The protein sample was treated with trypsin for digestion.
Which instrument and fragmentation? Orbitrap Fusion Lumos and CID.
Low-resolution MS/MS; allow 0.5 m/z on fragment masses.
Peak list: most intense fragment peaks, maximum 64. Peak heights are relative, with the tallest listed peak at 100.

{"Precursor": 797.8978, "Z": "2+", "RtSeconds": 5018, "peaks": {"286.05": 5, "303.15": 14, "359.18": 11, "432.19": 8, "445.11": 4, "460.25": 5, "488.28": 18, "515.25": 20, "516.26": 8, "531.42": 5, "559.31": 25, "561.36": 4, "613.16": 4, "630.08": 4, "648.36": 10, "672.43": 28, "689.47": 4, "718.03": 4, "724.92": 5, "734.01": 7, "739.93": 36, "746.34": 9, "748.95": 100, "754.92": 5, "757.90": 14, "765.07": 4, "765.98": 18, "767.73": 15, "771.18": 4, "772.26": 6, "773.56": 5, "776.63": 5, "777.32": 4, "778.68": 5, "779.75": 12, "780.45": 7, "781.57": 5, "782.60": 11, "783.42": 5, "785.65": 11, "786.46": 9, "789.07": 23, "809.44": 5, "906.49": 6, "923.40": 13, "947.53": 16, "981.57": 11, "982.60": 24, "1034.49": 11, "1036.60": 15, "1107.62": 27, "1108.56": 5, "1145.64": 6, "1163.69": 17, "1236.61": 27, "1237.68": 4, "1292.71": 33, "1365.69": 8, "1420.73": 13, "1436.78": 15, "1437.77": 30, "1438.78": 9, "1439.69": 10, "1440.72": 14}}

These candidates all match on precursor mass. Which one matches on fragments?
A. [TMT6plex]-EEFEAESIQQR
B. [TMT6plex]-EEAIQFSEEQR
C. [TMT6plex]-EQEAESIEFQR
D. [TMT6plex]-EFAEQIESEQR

B, namely [TMT6plex]-EEAIQFSEEQR. A count of matched b and y ions gives 7 for A, 17 for B, 8 for C and 10 for D.

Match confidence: firm, 99%
Ions assigned:
303.15 → y2+
432.19 → y3+
561.36 → y4+
648.36 → y5+
923.40 → y7+
1036.60 → y8+
1107.62 → y9+
1236.61 → y10+
359.18 → b1+
488.28 → b2+
559.31 → b3+
672.43 → b4+
947.53 → b6+
1034.49 → b7+
1163.69 → b8+
1292.71 → b9+
1420.73 → b10+
777.32 → y6-H2O+
906.49 → y7-NH3+
1145.64 → b8-H2O+
460.25 → a2+
531.42 → a3+
789.07 → precursor-H2O++
1108.56 → y9+ 13C
1237.68 → y10+ 13C